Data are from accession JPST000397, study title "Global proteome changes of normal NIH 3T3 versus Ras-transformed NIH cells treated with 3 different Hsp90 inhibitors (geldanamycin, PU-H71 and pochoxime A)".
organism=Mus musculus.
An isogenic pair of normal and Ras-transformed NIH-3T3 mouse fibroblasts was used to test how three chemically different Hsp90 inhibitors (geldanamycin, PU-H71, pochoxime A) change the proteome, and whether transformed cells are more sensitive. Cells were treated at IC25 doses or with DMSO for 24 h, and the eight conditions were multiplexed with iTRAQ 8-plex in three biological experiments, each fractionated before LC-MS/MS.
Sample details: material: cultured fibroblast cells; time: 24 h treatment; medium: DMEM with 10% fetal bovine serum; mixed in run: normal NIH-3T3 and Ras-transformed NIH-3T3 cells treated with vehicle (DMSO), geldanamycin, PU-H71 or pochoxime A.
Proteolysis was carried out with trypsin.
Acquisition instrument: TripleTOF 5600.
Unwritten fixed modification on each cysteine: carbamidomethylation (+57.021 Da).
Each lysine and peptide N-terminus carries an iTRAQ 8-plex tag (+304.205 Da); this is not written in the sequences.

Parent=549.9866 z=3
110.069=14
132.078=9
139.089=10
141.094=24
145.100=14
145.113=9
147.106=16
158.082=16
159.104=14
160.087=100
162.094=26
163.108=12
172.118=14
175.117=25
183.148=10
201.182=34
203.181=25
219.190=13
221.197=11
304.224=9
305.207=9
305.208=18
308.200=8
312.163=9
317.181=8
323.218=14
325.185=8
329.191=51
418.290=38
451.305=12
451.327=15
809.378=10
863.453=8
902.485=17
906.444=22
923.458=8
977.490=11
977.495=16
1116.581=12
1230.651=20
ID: LPPLPPREDGPR
Confidence: high, 90%
Other contenders: none close
Modified residues: only the fixed ones | Molecular formula: C67[13C]7H122N21[15N]O20 | Monoisotopic mass: 1646.9411 Da | Precursor mass error: -1.9 ppm | Explained intensity: 30% | Backbone bonds with an ion: 4 of 11
What each peak is: 175.117 is y1 | 305.208 is intact tag | 312.163 is y3-NH3 | 329.191 is y3 | 418.290 is b1 | 809.378 is y7-NH3 | 906.444 is y8-NH3 | 923.458 is y8 | 1116.581 is y10-NH3 | 1230.651 is y11